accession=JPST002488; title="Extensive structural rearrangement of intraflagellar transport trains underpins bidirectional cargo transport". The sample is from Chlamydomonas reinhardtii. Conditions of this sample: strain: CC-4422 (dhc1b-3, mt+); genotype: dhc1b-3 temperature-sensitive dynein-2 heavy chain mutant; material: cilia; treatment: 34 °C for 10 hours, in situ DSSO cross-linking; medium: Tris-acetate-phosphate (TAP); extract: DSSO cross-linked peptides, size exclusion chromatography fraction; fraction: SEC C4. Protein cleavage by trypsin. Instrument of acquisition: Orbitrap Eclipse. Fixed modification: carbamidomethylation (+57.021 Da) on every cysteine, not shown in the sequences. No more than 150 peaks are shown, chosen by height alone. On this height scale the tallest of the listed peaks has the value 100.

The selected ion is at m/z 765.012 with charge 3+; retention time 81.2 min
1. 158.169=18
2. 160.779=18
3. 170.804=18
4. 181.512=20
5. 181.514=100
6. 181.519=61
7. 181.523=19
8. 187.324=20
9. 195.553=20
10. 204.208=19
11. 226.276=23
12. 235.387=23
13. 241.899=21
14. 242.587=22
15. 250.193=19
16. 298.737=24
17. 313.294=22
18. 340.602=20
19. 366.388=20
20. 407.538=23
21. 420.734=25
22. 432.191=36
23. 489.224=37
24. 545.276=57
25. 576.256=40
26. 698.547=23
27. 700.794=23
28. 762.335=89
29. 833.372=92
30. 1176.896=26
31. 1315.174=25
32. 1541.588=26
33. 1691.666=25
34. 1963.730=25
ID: CTAVLPVGDMMDAVAWSPCGR [strong]
Modifications: only the fixed ones
Chemical formula: C96H153N27O30S4
Calculated monoisotopic mass: 2292.0160 Da
Intensity explained: 32%
Bond coverage: 6 of 20
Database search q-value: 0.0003
Protein: Uncharacterized protein (CHLRE_10g460100v5, A0A2K3DBU0)
Position in protein: 2033-2053
Species: Chlamydomonas reinhardtii
Precursor neutral mass: 2292.014 Da
Order not shown by the fragments: C1-V4, P6-V14, P18-R21
Peaks accounted for: 432.19 (b4), 489.22 (y4), 545.28 (b5), 576.26 (y5), 762.34 (y6), 833.37 (y7)